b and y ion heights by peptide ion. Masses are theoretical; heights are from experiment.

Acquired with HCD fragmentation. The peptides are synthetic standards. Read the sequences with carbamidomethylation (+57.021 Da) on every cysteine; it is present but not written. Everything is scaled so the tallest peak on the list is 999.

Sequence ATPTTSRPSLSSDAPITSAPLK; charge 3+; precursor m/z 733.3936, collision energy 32
147.1128 / 170 "y(1)"
173.0921 / 210 "b(2)"
260.1969 / 70 "y(2)"
357.2496 / 669 "y(3)"
413.7553 / 509 "y(8)²⁺"
428.2867 / 160 "y(4)"
449.2738 / 20 "y(9)²⁺"
515.3188 / 170 "y(5)"
616.3665 / 410 "y(6)"
715.3734 / 30 "b(7)"
729.4505 / 140 "y(7)"
820.4543 / 30 "y(16)²⁺"
826.5033 / 829 "y(8)"
863.9703 / 140 "y(17)²⁺"
897.5404 / 230 "y(9)"
899.4581 / 30 "b(9)"
914.4942 / 659 "y(18)²⁺"
965.0180 / 719 "y(19)²⁺"
969.9920 / 200 "b(20)²⁺"
1012.5673 / 90 "y(10)"
1013.5444 / 999 "y(20)²⁺"
1099.5994 / 80 "y(11)"
1186.6313 / 50 "y(12)"
1301.6332 / 30 "b(13)"

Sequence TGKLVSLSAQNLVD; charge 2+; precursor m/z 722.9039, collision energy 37
134.0448 / 70 "y(1)"
159.0764 / 310 "b(2)"
233.1132 / 509 "y(2)"
287.1714 / 460 "b(3)"
393.7396 / 120 "b(8)²⁺"
400.2554 / 809 "b(4)"
429.2582 / 50 "b(9)²⁺"
460.2402 / 30 "y(4)"
493.2875 / 130 "b(10)²⁺"
499.3239 / 999 "b(5)"
550.3090 / 200 "b(11)²⁺"
586.3559 / 350 "b(6)"
606.8510 / 90 "b(12)²⁺"
699.4399 / 509 "b(7)"
786.4720 / 360 "b(8)"
857.5091 / 300 "b(9)"
985.5677 / 320 "b(10)"
1099.6106 / 450 "b(11)"
1212.6947 / 80 "b(12)"

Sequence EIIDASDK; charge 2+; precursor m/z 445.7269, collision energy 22
147.1128 / 30 "y(1)"
243.1339 / 130 "b(2)"
262.1397 / 40 "y(2)"
324.6636 / 559 "y(6)²⁺"
349.1718 / 180 "y(3)"
381.2056 / 20 "y(7)²⁺"
420.2089 / 260 "y(4)"
535.2358 / 999 "y(5)"
648.3199 / 649 "y(6)"

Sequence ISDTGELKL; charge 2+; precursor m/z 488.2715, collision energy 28
132.1019 / 50 "y(1)"
201.1234 / 390 "b(2)"
260.1969 / 190 "y(2)"
316.1503 / 60 "b(3)"
373.2809 / 130 "y(3)"
417.1980 / 40 "b(4)"
422.7242 / 40 "b(8)²⁺"
431.7295 / 10 "y(8)²⁺"
502.3235 / 20 "y(4)"
559.3450 / 140 "y(5)"
603.2620 / 120 "b(6)"
660.3926 / 220 "y(6)"
716.3461 / 30 "b(7)"
775.4196 / 539 "y(7)"
844.4411 / 110 "b(8)"
862.4517 / 999 "y(8)"

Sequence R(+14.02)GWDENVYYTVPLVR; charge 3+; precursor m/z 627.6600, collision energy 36
175.1190 / 180 "y(1)"
242.6657 / 90 "y(4)²⁺"
274.1874 / 30 "y(2)"
329.6508 / 20 "b(5)²⁺"
386.6723 / 20 "b(6)²⁺"
387.2714 / 50 "y(3)"
414.2248 / 40 "b(3)"
436.2065 / 50 "b(7)²⁺"
484.3242 / 909 "y(4)"
529.2518 / 310 "b(4)"
583.3926 / 240 "y(5)"
658.2944 / 250 "b(5)"
684.4403 / 659 "y(6)"
772.3373 / 999 "b(6)"
847.5036 / 719 "y(7)"
871.4057 / 579 "b(7)"
1010.5670 / 390 "y(8)"
1034.4690 / 240 "b(8)"
1109.6354 / 20 "y(9)"
1197.5323 / 30 "b(9)"
1298.5801 / 10 "b(10)"